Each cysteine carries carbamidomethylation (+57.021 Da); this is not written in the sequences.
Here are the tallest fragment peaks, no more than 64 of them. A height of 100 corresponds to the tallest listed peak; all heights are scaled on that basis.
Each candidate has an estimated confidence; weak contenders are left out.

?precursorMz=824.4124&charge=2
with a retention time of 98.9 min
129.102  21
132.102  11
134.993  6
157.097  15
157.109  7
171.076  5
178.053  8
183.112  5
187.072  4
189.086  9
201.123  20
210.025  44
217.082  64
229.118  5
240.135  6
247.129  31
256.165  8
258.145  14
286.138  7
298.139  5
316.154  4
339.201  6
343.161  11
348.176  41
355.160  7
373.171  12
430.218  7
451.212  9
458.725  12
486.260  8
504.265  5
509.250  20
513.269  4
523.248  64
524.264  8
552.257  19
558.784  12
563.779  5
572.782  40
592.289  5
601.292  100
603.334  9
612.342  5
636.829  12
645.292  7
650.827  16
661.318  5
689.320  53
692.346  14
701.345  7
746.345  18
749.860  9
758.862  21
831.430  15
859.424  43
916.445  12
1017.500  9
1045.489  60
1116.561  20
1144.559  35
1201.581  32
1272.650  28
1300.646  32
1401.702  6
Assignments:
132.102  y1 +I
247.129  y2 +D
348.176  y3 +T
504.265  y5 +GV
603.334  y6 +V
451.212  b3 +RYM
552.257  b4 +T
689.320  b5 +H
746.345  b6 +G
859.424  b7 +L
430.218  b7^2
916.445  b8 +G
458.725  b8^2
1045.489  b9 +E
523.248  b9^2
1144.559  b10 +V
572.782  b10^2
1201.581  b11 +G
601.292  b11^2
1300.646  b12 +V
650.827  b12^2
1401.702  b13 +T
701.345  b13^2
758.862  b14^2 +D
229.118  y2-18
486.260  y5-18
563.779  b10-18^2
592.289  b11-18^2
692.346  b13-18^2
749.860  b14-18^2
524.264  a4
831.430  a7
1116.561  a10
1272.650  a12
129.102  VG-28 internal
157.097  VG internal
183.112  VT-18 internal
187.072  GE internal
189.086  TD-28 internal
201.123  VT internal
217.082  TD internal
240.135  GVT-18 internal
256.165  VGV internal
258.145  GVT internal
286.138  GEV internal
343.161  GEVG internal
373.171  GVTD internal
Candidate sequences:
1) RYMTHGLGEVGVTDI (confidence 0.99)
Mods: none; Molecular formula: C71H114N20O23S; Theoretical neutral mass: 1646.8086 Da; Precursor mass error: +1.0 ppm; Explained intensity: 86%; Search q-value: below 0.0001; Residues the ladder does not order: R1-M3

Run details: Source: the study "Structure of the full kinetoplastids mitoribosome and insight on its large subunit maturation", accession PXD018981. Species in the dataset: Leishmania tarentolae and Trypanosoma cruzi cruzi. Digestion protease: trypsin. Data were collected with HCD fragmentation on Q Exactive.